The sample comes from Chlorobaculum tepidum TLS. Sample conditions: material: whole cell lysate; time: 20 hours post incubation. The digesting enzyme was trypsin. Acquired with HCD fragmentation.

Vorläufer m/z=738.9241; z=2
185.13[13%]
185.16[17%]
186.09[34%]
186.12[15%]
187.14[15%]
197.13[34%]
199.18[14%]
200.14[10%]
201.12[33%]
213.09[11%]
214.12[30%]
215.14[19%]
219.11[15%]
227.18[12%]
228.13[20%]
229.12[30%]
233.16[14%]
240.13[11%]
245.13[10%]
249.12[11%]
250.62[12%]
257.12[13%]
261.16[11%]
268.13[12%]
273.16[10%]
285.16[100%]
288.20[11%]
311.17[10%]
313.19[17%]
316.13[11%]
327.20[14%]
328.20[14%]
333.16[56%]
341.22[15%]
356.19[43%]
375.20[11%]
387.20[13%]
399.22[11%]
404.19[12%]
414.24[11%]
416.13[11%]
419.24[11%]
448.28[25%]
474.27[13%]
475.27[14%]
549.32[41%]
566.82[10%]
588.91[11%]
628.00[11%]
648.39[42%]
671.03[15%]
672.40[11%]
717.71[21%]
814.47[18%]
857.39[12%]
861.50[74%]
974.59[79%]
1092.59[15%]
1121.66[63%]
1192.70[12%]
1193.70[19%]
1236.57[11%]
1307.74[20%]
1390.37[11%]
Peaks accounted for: 448.28 y4, 549.32 y5, 648.39 y6, 861.50 y8, 974.59 y9, 1121.66 y10, 1192.70 y11, 285.16 b3, 356.19 b4, 268.13 b3-NH3, 328.20 a4, 313.19 int NVV, 327.20 int INV, 333.16 int NAF, 375.20 int FIN, 414.24 int NVVT, 474.27 int FINV
Likeliest peptide: AVNAFINVVTSTLK
Est. probability: 0.99
Formula: C67H113N17O20
Calculated mass: 1475.8348 Da
Precursor error: -0.8 ppm
Intensity explained: 47%
Protein match: DNA-binding protein HU-beta (hupB, Q8KG10)
Species: Chlorobaculum tepidum
Measured neutral mass: 1475.834 Da
Order not fixed by the main ion series: A1-N3, N7-V8, S11-K14